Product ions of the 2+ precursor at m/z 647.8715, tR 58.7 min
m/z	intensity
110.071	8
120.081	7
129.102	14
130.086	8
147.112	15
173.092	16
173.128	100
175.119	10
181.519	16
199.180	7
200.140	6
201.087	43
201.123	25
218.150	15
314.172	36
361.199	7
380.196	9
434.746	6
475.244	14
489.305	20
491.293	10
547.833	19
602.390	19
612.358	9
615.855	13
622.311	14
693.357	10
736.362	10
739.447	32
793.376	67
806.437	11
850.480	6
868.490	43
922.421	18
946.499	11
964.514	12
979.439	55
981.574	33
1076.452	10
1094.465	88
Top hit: AELLEHLGTIAK (near certain)
Modified residues: none
Monoisotopic mass: 1293.7293 Da
Mass error: -0.6 ppm
Bond coverage: 10 of 11
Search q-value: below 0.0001
Interpreted peaks:
110.071	8	imm(H)
120.081	7	none
129.102	14	y_1-H2O
130.086	8	y_1-NH3
147.112	15	y_1
173.092	16	a_2
173.128	100	none
175.119	10	none
181.519	16	none
199.180	7	none
200.140	6	y_2-H2O
201.087	43	b_2
201.123	25	y_2-NH3
218.150	15	y_2
314.172	36	b_3
361.199	7	none
380.196	9	int LEH
434.746	6	y_8^2
475.244	14	none
489.305	20	y_5
491.293	10	y_9^2
547.833	19	y_10^2
602.390	19	y_6
612.358	9	y_11^2
615.855	13	none
622.311	14	none
693.357	10	b_6
736.362	10	none
739.447	32	y_7
793.376	67	none
806.437	11	b_7
850.480	6	y_8-H2O
868.490	43	y_8
922.421	18	none
946.499	11	b_9-H2O
964.514	12	b_9
979.439	55	none
981.574	33	y_9
1076.452	10	none
1094.465	88	none

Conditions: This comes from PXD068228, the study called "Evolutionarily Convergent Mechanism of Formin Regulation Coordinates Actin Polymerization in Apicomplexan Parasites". The sample is from Toxoplasma gondii ME49. Recorded for this sample: strain: ME49; extract: in-gel tryptic digest. Enzymatic digestion was performed using trypsin. MS/MS acquired on Orbitrap Eclipse.